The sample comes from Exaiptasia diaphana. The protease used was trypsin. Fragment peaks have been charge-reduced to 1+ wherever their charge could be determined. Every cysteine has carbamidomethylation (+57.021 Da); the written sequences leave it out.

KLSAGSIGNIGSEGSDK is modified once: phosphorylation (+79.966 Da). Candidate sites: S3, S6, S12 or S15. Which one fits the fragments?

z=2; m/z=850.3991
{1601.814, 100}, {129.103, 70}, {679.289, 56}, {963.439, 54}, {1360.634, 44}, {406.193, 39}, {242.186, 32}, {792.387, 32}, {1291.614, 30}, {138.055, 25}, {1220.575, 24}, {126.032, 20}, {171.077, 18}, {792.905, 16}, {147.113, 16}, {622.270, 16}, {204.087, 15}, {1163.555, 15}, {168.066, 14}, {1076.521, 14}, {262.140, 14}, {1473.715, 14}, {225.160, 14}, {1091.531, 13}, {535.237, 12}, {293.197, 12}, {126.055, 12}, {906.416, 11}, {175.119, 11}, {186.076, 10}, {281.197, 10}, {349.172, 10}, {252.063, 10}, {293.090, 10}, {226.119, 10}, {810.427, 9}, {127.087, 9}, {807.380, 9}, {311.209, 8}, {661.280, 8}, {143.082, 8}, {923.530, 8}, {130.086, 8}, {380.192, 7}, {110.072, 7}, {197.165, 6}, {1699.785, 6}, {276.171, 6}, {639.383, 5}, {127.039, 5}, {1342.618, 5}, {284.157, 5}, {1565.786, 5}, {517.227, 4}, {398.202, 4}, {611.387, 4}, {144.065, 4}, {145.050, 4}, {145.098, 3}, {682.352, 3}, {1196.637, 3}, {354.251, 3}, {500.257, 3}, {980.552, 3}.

The ions y12+ at 1163.555, y13+ at 1220.575 and y14+ at 1291.614 fit S3 and not S6. The ion evidence from y7+ at 679.289, y10+ at 963.439 and y14+ at 1291.614 matches a modified S3 and not a modification on S12. Localization to S3 is in line with y4+ at 406.193, y7+ at 679.289 and y10+ at 963.439; localization to S15 is not. The peptide is KLS[Phospho]AGSIGNIGSEGSDK, with the modification on S3.

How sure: secure, 99%
Peak assignments: 129.103 y1-H2O+ | 130.086 y1-NH3+ | 147.113 y1+ | 225.160 b2-NH3+ | 242.186 b2+ | 262.140 y2+ | 311.209 b3-H3PO4+ | 349.172 y3+ | 406.193 y4+ | 517.227 y5-H2O+ | 535.237 y5+ | 622.270 y6+ | 639.383 b7-H3PO4+ | 661.280 y7-H2O+ | 679.289 y7+ | 906.416 y9+ | 923.530 b10-H3PO4+ | 963.439 y10+ | 980.552 b11-H3PO4+ | 1076.521 y11+ | 1163.555 y12+ | 1196.637 b13-H3PO4+ | 1220.575 y13+ | 1291.614 y14+ | 1360.634 y15-H3PO4+ | 1473.715 y16-H3PO4+ | 1699.785 precursor+